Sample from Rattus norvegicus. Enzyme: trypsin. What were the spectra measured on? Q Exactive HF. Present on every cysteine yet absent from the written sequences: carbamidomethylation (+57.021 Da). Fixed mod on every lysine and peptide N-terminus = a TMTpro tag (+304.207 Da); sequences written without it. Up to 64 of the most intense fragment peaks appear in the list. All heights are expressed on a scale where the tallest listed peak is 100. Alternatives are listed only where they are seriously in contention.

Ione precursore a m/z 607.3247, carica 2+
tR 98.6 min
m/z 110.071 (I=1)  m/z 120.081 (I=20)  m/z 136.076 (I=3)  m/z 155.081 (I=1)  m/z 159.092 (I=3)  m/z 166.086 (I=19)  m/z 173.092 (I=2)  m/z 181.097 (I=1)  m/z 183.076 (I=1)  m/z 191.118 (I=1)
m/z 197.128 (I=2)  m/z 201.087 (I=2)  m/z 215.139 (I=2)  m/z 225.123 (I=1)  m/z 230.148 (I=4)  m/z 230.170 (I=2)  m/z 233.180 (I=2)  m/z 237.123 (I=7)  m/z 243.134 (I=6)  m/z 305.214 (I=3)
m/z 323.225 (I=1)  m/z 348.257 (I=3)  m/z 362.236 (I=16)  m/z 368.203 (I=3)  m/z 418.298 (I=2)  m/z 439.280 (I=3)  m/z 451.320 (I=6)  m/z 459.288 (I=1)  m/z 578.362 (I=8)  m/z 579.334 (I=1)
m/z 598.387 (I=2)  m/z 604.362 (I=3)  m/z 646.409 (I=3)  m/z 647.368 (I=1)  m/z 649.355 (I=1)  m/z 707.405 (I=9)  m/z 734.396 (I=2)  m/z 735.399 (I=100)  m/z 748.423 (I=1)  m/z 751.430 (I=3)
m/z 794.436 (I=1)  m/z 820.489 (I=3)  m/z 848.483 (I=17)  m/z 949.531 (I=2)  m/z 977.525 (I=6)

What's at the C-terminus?
F = phenylalanine.

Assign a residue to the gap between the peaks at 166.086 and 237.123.
The difference is 71.037, which corresponds to alanine (A), residue mass 71.037.

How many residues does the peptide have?
Number of residues: 8.

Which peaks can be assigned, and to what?
166.086 y1+; 237.123 y2+; 362.236 b1+; 459.288 b2+; 735.399 b4+; 848.483 b5+; 977.525 b6+; 578.362 a3+; 707.405 a4+; 820.489 a5+; 949.531 a6+; 173.092 internal EA-CO; 183.076 internal EA-H2O; 201.087 internal EA; 215.139 internal EL-CO; 225.123 internal EL-H2O; 243.134 internal EL; 120.081 Imm-F; 305.214 whole tag

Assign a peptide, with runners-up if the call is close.
- GPFELEAF [near certain]

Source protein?
Heat shock protein 105 kDa (Hsph1, Q66HA8), residues 438 to 445.